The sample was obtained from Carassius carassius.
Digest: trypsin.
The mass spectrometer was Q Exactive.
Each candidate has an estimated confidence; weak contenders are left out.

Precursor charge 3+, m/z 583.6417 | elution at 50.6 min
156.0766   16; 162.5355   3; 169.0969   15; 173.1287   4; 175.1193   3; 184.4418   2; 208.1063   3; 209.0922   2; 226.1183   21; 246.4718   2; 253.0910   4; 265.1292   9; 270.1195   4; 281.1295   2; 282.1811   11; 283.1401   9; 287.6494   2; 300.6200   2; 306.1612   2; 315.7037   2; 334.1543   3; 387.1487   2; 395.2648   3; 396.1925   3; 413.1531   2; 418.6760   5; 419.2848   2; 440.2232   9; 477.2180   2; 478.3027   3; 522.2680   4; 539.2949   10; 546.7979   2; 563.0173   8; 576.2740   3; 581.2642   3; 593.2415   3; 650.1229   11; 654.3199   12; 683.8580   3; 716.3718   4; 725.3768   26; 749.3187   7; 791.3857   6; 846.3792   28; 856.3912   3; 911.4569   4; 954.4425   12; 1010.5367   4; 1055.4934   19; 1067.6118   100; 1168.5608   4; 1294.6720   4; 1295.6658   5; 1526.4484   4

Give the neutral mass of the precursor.
The expression (m/z − 1.00728) × 3 evaluates to 1747.903 Da.

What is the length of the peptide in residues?
Its length is 16 residues.

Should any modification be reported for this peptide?
No, none to report.

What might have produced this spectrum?
GNKPAILTYHDVGLNH (99%)

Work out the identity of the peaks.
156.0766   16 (y1); 162.5355   3 (?); 169.0969   15 (?); 173.1287   4 (?); 175.1193   3 (?); 184.4418   2 (?); 208.1063   3 (?); 209.0922   2 (?); 226.1183   21 (b5-NH3²⁺); 246.4718   2 (?); 253.0910   4 (y2-NH3); 265.1292   9 (?); 270.1195   4 (y2); 281.1295   2 (?); 282.1811   11 (int PAI); 283.1401   9 (b3-NH3); 287.6494   2 (?); 300.6200   2 (?); 306.1612   2 (?); 315.7037   2 (?); 334.1543   3 (?); 387.1487   2 (?); 395.2648   3 (int PAIL); 396.1925   3 (y7²⁺); 413.1531   2 (?); 418.6760   5 (?); 419.2848   2 (?); 440.2232   9 (y4); 477.2180   2 (?); 478.3027   3 (?); 522.2680   4 (y5-NH3); 539.2949   10 (y5); 546.7979   2 (?); 563.0173   8 (?); 576.2740   3 (y10-NH3²⁺); 581.2642   3 (?); 593.2415   3 (?); 650.1229   11 (?); 654.3199   12 (y6); 683.8580   3 (b13²⁺); 716.3718   4 (y13-H2O²⁺); 725.3768   26 (y13²⁺); 749.3187   7 (?); 791.3857   6 (y7); 846.3792   28 (?); 856.3912   3 (?); 911.4569   4 (?); 954.4425   12 (y8); 1010.5367   4 (?); 1055.4934   19 (y9); 1067.6118   100 (?); 1168.5608   4 (?); 1294.6720   4 (?); 1295.6658   5 (?); 1526.4484   4 (?)

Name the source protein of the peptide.
Protein NDRG4-like isoform X1 (LOC113066793, A0A6P6MDL9, Carassius auratus), residues 134 to 149; number of other genes with the same peptide: 1.